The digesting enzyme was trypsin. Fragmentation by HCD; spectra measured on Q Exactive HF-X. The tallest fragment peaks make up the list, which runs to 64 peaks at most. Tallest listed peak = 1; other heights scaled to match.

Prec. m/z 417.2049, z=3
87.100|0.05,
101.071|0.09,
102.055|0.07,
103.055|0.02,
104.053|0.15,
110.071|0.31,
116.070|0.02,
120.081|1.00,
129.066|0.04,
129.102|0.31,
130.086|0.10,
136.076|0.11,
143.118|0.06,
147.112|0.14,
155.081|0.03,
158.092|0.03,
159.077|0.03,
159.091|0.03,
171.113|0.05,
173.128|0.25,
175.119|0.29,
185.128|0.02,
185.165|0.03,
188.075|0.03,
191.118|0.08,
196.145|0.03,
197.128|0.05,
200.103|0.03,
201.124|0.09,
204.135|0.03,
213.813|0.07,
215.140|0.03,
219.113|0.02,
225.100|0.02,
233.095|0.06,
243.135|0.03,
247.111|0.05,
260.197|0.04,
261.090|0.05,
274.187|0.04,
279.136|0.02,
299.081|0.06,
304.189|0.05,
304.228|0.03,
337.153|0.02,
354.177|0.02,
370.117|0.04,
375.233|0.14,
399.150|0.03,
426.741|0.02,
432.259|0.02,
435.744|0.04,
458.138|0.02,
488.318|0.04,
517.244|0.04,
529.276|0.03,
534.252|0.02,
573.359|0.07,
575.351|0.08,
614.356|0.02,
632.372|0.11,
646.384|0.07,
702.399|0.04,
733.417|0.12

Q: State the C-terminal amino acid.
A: That is arginine (R).

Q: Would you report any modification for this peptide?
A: Yes, the following: carboxymethylation on C3.

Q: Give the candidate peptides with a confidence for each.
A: FAC[Carboxymethyl]HSASLTVR [99%]

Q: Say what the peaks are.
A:
m/z 110.071: imm(H)
m/z 120.081: imm(F)
m/z 158.092: y1-17
m/z 159.077: internal SA
m/z 173.128: internal SL-28
m/z 175.119: y1
m/z 191.118: a2
m/z 197.128: internal LT-18
m/z 201.124: internal SL
m/z 215.140: internal LT
m/z 219.113: b2
m/z 225.100: internal HS
m/z 274.187: y2
m/z 299.081: internal C[Carboxymethyl]H
m/z 370.117: internal AC[Carboxymethyl]H
m/z 375.233: y3
m/z 426.741: y8-18^2
m/z 435.744: y8^2
m/z 488.318: y4
m/z 575.351: y5
m/z 646.384: y6
m/z 733.417: y7

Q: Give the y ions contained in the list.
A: y1, y2, y3, y4, y5, y6, y7 and y8.

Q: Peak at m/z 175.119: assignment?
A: m/z 175.119 is identified as y1, representing the last residue (R), charge 1+.

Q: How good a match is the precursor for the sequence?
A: The error is +0.6 ppm relative to the theoretical m/z of 417.2046.